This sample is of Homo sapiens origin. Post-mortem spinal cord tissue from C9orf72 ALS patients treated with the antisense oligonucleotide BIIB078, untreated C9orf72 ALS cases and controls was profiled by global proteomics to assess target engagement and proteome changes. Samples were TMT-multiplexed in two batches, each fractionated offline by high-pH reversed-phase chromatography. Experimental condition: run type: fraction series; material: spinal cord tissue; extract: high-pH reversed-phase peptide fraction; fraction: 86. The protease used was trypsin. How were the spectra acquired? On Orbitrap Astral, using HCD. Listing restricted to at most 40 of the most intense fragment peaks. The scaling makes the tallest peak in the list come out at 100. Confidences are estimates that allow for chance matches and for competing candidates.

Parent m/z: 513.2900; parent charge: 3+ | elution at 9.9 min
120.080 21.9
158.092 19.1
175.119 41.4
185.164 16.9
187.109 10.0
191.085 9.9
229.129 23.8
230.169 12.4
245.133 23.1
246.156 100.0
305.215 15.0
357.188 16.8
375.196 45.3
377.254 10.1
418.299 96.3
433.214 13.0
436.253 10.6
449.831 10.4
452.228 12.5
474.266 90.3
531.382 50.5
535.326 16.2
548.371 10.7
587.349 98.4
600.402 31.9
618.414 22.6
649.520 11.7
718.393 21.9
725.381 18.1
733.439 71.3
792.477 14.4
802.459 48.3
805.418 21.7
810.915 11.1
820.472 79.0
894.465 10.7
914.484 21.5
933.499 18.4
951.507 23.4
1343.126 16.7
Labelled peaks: 158.092 [y1-NH3]; 175.119 [y1]; 229.129 [y2-NH3]; 245.133 [internal ML]; 246.156 [y2]; 305.215 [whole tag]; 357.188 [y3-H2O]; 375.196 [y3]; 418.299 [b1]; 474.266 [y4]; 531.382 [b2]; 587.349 [y5]; 600.402 [b3-H2O]; 618.414 [b3]; 718.393 [y6]; 733.439 [b4]; 792.477 [a5]; 802.459 [b5-H2O]; 805.418 [y7]; 820.472 [b5]; 933.499 [b6-H2O]; 951.507 [b6]
Candidate sequences: {"(+304.21)-LLSDSMLVEAR": "firm"}
Modifications: a TMTpro tag on the N-terminus | Chemical formula: C60[13C]7H117N15[15N]2O21S | Monoisotopic mass: 1536.8506 Da | Share of listed intensity explained: 80% | Bond coverage: 10 of 10 | Protein: Histone deacetylase 11 (HDAC11, Q96DB2) | Species: Homo sapiens | Neutral mass: 1536.848 Da | Order taken from the database: none